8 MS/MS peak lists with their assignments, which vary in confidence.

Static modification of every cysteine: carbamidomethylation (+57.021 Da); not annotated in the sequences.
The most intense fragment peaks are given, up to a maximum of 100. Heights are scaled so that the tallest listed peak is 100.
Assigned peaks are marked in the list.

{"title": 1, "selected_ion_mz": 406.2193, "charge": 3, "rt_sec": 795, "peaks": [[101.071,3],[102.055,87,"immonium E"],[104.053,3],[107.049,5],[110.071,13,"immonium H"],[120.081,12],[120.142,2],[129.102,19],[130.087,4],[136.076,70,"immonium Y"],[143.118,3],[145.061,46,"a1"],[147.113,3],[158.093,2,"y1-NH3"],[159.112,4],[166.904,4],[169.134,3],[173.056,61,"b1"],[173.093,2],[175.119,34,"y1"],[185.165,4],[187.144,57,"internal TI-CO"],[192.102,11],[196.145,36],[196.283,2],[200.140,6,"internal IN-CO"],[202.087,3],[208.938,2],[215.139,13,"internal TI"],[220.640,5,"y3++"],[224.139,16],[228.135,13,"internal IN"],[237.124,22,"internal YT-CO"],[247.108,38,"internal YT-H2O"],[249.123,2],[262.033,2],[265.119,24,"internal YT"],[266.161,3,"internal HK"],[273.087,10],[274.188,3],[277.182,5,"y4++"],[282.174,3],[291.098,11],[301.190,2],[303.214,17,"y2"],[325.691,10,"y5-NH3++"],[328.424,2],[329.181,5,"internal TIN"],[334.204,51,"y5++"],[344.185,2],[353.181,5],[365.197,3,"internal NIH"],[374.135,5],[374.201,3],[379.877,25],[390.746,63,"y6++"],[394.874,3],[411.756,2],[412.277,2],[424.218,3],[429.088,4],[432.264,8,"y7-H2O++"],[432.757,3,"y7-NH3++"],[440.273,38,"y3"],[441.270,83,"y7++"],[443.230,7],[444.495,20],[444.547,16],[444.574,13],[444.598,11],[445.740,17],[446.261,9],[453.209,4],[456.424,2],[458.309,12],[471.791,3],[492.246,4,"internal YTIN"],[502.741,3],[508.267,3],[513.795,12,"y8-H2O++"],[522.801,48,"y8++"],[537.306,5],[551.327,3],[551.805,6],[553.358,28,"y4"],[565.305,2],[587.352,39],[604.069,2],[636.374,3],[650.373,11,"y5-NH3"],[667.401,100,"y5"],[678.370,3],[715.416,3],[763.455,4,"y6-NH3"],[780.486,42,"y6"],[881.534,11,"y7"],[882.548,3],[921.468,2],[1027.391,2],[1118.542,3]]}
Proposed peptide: [Carbamyl]-EYTINIHKR [99%]
Cleavages seen: 8 of 8

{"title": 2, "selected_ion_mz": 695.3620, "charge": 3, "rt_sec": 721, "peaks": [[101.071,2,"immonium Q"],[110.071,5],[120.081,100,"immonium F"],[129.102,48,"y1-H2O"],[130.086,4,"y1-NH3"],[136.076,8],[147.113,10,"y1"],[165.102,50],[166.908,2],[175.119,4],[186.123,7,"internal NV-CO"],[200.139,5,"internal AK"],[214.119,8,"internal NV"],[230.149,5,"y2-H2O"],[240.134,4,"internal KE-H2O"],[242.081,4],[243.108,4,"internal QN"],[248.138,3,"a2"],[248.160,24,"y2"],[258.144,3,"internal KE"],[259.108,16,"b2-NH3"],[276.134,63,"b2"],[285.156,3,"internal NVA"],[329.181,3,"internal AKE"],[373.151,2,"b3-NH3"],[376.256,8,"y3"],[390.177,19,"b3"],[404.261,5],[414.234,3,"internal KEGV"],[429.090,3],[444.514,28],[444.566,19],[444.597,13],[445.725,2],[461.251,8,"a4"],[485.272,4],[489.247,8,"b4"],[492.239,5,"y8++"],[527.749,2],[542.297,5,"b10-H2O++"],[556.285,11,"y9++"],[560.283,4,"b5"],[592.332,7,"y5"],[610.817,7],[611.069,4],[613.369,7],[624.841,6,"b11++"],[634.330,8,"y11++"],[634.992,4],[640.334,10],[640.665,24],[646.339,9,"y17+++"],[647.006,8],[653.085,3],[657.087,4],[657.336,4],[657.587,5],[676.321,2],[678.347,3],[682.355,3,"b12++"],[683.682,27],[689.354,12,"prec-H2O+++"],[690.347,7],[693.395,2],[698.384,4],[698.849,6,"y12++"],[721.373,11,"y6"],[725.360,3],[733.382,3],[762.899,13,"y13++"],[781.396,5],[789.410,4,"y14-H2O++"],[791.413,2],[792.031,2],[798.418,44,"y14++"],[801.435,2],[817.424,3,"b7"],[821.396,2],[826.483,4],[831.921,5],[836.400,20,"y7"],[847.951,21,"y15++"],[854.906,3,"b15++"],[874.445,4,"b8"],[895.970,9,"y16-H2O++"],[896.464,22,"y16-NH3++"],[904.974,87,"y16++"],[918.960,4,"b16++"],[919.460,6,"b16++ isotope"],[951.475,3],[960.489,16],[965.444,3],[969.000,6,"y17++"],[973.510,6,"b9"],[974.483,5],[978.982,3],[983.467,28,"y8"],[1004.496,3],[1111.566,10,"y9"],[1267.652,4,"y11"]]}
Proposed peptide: FQNVAKEGVKFDESEKTK [99%]
Cleavages seen: 16 of 17

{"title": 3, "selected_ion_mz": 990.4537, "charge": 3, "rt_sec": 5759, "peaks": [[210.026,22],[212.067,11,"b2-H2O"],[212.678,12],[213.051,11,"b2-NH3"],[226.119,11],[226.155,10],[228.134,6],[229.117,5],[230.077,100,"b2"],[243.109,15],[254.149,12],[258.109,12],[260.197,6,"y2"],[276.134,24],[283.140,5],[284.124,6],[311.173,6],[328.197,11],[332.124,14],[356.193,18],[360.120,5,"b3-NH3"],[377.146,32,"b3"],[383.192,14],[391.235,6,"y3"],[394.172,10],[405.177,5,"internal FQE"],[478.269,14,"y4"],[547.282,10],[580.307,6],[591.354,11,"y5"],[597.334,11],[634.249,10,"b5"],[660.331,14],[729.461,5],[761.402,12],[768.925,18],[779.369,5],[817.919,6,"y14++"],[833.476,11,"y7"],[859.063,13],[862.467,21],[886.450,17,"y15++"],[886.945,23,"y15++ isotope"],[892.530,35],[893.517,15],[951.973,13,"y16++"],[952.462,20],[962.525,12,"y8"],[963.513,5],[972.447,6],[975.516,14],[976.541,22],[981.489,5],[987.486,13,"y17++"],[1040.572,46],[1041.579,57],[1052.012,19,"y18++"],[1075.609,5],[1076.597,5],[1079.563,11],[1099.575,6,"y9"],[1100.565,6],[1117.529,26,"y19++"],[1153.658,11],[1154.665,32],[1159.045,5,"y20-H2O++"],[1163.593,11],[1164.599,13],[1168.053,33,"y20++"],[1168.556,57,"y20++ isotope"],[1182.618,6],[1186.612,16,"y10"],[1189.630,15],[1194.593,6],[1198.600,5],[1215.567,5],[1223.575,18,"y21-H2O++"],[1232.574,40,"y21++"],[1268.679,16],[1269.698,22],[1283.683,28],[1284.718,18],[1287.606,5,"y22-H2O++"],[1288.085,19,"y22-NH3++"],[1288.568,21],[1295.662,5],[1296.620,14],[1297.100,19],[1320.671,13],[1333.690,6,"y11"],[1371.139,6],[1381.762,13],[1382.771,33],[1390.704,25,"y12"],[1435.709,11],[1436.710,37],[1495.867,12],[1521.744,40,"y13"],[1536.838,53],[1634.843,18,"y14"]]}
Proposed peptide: DNFQETMEAMHIMGFSHEEILSMLK as its M+1 isotope [90%]
Cleavages seen: 21 of 24

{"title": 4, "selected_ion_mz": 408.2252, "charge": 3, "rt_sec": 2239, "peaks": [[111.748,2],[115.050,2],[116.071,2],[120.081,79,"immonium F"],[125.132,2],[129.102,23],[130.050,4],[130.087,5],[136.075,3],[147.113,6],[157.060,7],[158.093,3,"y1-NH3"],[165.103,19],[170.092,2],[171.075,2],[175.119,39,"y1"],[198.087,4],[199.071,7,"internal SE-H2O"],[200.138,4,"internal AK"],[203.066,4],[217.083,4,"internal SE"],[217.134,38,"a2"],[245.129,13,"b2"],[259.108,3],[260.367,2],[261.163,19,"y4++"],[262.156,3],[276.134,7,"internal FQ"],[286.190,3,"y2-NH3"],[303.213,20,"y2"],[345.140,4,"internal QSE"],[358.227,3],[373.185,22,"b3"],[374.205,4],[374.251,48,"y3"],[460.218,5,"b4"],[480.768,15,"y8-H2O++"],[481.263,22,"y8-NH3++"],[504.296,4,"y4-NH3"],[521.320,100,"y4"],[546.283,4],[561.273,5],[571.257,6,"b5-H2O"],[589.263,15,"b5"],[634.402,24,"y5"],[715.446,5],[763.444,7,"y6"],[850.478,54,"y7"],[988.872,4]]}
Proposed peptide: PFQSEIFAKR [70%] or PFQSELFAKR [25%]

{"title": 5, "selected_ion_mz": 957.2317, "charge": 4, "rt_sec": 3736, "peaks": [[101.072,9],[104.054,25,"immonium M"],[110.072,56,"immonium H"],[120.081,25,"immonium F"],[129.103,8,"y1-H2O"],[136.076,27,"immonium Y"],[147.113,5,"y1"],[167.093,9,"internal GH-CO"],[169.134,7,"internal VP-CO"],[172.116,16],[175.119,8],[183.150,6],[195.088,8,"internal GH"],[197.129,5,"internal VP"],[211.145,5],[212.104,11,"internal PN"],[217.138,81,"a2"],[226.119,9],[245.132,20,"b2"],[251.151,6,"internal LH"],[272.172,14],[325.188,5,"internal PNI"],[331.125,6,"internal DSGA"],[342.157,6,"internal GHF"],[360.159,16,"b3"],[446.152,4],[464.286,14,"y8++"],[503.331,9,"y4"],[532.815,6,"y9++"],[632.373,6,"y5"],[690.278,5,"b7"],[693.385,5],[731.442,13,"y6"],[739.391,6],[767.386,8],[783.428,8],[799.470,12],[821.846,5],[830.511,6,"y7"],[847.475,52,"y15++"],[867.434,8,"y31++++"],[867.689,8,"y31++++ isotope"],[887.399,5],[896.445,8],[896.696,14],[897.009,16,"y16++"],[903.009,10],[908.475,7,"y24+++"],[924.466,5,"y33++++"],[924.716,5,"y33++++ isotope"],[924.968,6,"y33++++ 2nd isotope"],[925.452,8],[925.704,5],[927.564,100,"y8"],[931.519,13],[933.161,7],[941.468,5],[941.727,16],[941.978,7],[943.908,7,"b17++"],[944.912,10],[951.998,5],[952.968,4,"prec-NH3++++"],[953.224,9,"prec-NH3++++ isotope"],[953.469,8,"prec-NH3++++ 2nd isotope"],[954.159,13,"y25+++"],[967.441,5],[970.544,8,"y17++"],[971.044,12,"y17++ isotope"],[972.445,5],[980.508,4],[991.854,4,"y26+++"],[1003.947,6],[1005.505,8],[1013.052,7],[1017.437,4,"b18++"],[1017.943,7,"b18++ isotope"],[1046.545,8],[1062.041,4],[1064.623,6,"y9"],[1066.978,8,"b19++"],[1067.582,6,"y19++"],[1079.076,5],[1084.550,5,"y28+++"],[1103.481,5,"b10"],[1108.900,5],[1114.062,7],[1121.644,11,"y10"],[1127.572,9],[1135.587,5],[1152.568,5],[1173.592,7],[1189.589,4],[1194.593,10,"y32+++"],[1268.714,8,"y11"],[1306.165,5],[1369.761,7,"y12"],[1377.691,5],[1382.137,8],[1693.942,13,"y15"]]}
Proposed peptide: MLDSGADYLHLDVM[Oxidation]DGHFVPNITFGHPVVESLRK [99%]
Cleavages seen: 22 of 33

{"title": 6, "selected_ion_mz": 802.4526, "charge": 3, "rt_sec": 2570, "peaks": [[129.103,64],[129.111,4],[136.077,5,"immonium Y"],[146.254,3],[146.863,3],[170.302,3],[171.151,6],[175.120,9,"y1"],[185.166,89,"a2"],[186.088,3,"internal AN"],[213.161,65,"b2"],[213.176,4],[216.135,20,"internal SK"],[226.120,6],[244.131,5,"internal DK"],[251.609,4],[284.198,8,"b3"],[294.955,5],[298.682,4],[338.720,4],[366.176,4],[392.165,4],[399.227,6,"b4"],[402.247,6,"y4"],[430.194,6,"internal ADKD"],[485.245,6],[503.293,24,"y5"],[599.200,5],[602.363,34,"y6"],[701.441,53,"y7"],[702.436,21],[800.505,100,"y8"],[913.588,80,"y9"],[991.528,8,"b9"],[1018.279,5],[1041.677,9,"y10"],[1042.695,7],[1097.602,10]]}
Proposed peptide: IVADKDYSVTANSKIVVVTAGVR [99%]
Cleavages seen: 12 of 22

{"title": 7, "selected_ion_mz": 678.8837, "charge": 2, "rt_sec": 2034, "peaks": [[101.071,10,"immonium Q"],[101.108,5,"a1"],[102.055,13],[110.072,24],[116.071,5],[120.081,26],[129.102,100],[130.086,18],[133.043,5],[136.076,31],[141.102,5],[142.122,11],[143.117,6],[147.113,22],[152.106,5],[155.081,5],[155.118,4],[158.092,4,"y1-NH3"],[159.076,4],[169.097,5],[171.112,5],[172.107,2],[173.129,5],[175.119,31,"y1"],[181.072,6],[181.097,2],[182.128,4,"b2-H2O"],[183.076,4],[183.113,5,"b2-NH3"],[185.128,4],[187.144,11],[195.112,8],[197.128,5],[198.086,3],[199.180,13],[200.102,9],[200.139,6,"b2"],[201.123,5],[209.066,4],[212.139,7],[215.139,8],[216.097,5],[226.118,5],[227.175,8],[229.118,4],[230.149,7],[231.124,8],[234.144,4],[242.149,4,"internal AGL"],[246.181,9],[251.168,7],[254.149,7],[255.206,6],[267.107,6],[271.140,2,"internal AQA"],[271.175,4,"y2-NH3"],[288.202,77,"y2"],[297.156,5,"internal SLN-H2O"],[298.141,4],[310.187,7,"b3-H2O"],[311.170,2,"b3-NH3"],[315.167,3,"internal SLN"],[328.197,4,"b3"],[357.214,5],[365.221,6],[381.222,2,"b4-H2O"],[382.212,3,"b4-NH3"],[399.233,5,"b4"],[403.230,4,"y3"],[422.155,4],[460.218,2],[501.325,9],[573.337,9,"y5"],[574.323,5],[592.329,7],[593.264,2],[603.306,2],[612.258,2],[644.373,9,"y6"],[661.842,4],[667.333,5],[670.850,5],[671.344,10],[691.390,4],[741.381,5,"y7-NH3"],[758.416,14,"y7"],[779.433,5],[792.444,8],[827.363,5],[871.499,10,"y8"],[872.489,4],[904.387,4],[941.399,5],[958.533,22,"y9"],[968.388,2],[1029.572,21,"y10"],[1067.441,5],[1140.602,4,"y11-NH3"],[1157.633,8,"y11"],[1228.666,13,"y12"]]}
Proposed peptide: KAQASLNAGLDLR [99%]
Cleavages seen: 11 of 12

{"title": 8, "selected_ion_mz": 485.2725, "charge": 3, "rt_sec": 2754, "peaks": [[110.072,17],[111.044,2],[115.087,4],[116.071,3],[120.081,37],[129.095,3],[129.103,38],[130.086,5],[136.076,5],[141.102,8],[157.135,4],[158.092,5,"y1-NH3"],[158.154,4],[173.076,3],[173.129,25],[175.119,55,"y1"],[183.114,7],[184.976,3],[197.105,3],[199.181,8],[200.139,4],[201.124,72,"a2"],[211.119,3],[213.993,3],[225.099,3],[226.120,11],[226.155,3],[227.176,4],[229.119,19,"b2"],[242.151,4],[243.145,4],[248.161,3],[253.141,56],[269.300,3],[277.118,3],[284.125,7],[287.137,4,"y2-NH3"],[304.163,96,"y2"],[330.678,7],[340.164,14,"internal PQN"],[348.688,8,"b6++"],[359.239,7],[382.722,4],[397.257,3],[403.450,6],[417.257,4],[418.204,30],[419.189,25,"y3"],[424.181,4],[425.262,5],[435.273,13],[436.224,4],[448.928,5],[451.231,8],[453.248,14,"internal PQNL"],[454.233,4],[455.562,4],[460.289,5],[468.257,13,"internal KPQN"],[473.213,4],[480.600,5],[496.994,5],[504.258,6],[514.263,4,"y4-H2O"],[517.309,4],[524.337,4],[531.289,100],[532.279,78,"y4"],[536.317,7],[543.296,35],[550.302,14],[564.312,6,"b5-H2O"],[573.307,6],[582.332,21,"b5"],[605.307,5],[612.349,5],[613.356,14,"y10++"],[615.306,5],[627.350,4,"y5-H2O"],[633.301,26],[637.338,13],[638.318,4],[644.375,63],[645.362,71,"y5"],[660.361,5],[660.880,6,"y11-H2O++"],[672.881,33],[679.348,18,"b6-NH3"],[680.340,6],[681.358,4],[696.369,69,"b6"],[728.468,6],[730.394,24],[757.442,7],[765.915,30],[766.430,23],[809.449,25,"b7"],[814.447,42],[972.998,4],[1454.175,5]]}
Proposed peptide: DLKPQNLLIN[Deamidated]ER [99%]
Cleavages seen: 8 of 11

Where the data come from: Organism(s): Homo sapiens. The sample was digested using trypsin. Fragmentation used: HCD.